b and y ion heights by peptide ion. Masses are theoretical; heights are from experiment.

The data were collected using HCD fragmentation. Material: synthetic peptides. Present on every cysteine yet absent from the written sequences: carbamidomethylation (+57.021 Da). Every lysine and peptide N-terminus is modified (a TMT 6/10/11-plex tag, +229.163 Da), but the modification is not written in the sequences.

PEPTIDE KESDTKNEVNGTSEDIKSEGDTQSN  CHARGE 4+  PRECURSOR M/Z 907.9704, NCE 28
- 133.061(158) (y1)
- 220.093(368) (y2)
- 348.151(105) (y3)
- 459.768(53) (b4++)
- 573.668(53) (b9+++)
- 611.682(53) (b10+++)
- 621.247(53) (y6)
- 664.372(210) (b12+++)
- 693.383(53) (b13+++)
- 736.397(210) (b14+++)
- 774.739(315) (b15+++)
- 812.434(263) (b16+++)
- 837.322(158) (y8)
- 859.998(53) (b9++)
- 904.451(579) (y21+++)
- 917.020(53) (b10++)
- 931.520(999) (b17+++)
- 960.530(210) (b18+++)
- 996.054(53) (b12++)
- 1003.545(579) (b19+++)
- 1022.552(210) (b20+++)
- 1060.894(315) (b21+++)
- 1094.577(421) (b22+++)
- 1104.092(105) (b14++)
- 1137.263(683) (b23+++)
- 1161.605(158) (b15++)
- 1166.274(105) (b24+++)
- 1194.580(53) (y9)

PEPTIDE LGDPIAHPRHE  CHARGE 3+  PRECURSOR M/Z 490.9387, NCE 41
- 148.060(20) (y1)
- 285.119(120) (y2)
- 338.170(20) (y5++)
- 343.254(60) (b1)
- 400.276(110) (b2)
- 441.220(40) (y3)
- 515.303(999) (b3)
- 538.273(440) (y4)
- 612.355(190) (b4)
- 675.332(90) (y5)
- 725.440(100) (b5)
- 746.369(160) (y6)
- 796.477(50) (b6)
- 859.453(20) (y7)
- 956.506(10) (y8)

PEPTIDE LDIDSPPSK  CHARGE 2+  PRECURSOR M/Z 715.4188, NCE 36
- 329.210(10) (y4++)
- 343.254(260) (b1)
- 376.276(350) (y1)
- 458.281(769) (b2)
- 463.308(50) (y2)
- 560.361(290) (y3)
- 571.365(140) (b3)
- 657.413(929) (y4)
- 686.392(999) (b4)
- 744.445(819) (y5)
- 773.424(410) (b5)
- 859.472(180) (y6)
- 870.477(60) (b6)
- 972.556(190) (y7)
- 1054.562(60) (b8)
- 1087.583(160) (y8)

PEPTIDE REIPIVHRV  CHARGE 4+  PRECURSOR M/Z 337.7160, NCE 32
- 193.639(50) (b1++)
- 206.127(100) (y3++)
- 255.661(20) (y4++)
- 258.161(639) (b2++)
- 274.187(110) (y2)
- 314.703(999) (b3++)
- 360.729(20) (y6++)
- 363.229(639) (b4++)
- 386.271(10) (b1)
- 411.246(709) (y3)
- 419.771(200) (b5++)
- 469.305(20) (b6++)
- 510.315(270) (y4)
- 515.314(20) (b2)
- 623.399(30) (y5)
- 628.398(30) (b3)
- 725.451(10) (b4)
- 838.535(10) (b5)

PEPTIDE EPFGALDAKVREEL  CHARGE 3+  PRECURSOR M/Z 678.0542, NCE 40
- 132.102(49) (y1)
- 359.213(999) (b1)
- 456.266(97) (b2)
- 501.811(24) (y6++)
- 537.329(804) (y7++)
- 546.288(61) (y4)
- 594.843(61) (y8++)
- 603.334(73) (b3)
- 645.357(61) (y5)
- 651.385(37) (y9++)
- 660.355(244) (b4)
- 686.904(37) (y10++)
- 694.403(171) (b9++)
- 715.414(73) (y11++)
- 731.393(305) (b5)
- 743.937(37) (b10++)
- 788.948(85) (y12++)
- 837.475(597) (y13++)
- 844.477(61) (b6)
- 959.504(231) (b7)
- 1030.541(24) (b8)
- 1073.652(73) (y7)
- 1188.679(49) (y8)
- 1301.763(37) (y9)
- 1372.800(24) (y10)
- 1429.821(49) (y11)
- 1576.890(24) (y12)

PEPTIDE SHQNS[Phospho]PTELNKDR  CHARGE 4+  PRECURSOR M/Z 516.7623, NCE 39
- 175.119(500) (y1)
- 227.634(140) (b2++)
- 290.146(20) (y2)
- 291.664(360) (b3++)
- 317.202(180) (b1)
- 348.685(190) (b4++)
- 381.227(90) (y4++)
- 401.229(120) (y8+++)
- 437.769(310) (y5++)
- 454.261(749) (b2)
- 502.290(170) (y6++)
- 552.814(340) (y7++)
- 582.320(90) (b3)
- 601.341(999) (y8++)
- 696.363(100) (b4)
- 1104.621(20) (y7)

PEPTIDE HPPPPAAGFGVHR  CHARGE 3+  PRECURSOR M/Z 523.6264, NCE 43
- 175.119(150) (y1)
- 184.118(40) (b1++)
- 232.645(180) (b2++)
- 281.171(100) (b3++)
- 312.178(40) (y2)
- 329.697(30) (b4++)
- 367.229(999) (b1)
- 411.246(10) (y3)
- 413.742(20) (b6++)
- 456.246(30) (y9++)
- 464.282(180) (b2)
- 468.268(60) (y4)
- 504.772(40) (y10++)
- 615.336(30) (y5)
- 672.358(80) (y6)
- 743.395(90) (y7)
- 814.432(90) (y8)
- 911.485(210) (y9)
- 1008.537(60) (y10)

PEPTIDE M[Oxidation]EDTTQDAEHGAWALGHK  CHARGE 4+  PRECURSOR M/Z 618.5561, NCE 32
- 257.171(799) (y2++)
- 285.682(679) (y3++)
- 342.224(240) (y4++)
- 376.276(859) (y1)
- 377.742(110) (y5++)
- 402.563(410) (y9+++)
- 469.256(240) (y11+++)
- 470.782(80) (y6++)
- 506.301(90) (y7++)
- 507.598(120) (y12+++)
- 513.335(330) (y2)
- 534.811(609) (y8++)
- 550.285(90) (y13+++)
- 570.356(759) (y3)
- 583.967(50) (y14+++)
- 603.341(999) (y9++)
- 617.650(60) (y15+++)
- 621.275(220) (b3)
- 667.862(200) (y10++)
- 683.440(150) (y4)
- 699.316(70) (b17+++)
- 702.301(100) (b10++)
- 703.381(270) (y11++)
- 722.323(300) (b4)
- 730.812(170) (b11++)
- 754.477(120) (y5)
- 760.894(460) (y12++)
- 766.330(330) (b12++)
- 823.370(190) (b5)
- 824.923(160) (y13++)
- 859.370(240) (b13++)
- 894.888(450) (b14++)
- 940.557(70) (y6)
- 951.429(130) (b6)
- 979.941(140) (b16++)
- 1066.456(80) (b7)
- 1068.615(50) (y8)
- 1137.493(50) (b8)
- 1266.536(120) (b9)